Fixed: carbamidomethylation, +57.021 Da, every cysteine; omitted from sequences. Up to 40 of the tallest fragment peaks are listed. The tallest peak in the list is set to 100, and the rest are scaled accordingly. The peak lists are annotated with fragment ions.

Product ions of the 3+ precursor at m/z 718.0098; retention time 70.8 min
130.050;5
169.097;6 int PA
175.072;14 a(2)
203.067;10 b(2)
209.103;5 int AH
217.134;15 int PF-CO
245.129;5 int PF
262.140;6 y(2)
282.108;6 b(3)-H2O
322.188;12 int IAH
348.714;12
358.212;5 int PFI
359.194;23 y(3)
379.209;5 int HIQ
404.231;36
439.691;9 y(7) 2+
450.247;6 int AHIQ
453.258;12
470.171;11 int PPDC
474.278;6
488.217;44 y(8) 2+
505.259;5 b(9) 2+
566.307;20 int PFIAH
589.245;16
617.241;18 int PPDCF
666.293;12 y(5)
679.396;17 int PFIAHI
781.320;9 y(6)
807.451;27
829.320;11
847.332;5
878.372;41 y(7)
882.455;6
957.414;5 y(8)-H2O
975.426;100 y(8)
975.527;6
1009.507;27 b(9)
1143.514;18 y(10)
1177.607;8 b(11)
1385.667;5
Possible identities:
1) DSPFIAHIQPAPPDCFPDK | 0.90
PTMs: only the fixed ones; Theoretical neutral mass: 2151.0095 Da; Precursor mass error: -0.9 ppm; Intensity explained: 76%; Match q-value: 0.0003; Protein: Filamin-C (Flnc, Q8VHX6); Taxon: Mus musculus; Precursor neutral mass: 2151.008 Da; Order not shown by the fragments: D1-S2, P3-Q9, P10-A11, C15-F16, D18-K19

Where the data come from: The biological material was derived from Mus musculus. The sample: material: soleus muscle fiber sarcoplasm, laser-microdissected; extract: tryptic digest. Proteolysis: trypsin. MS used: Q Exactive.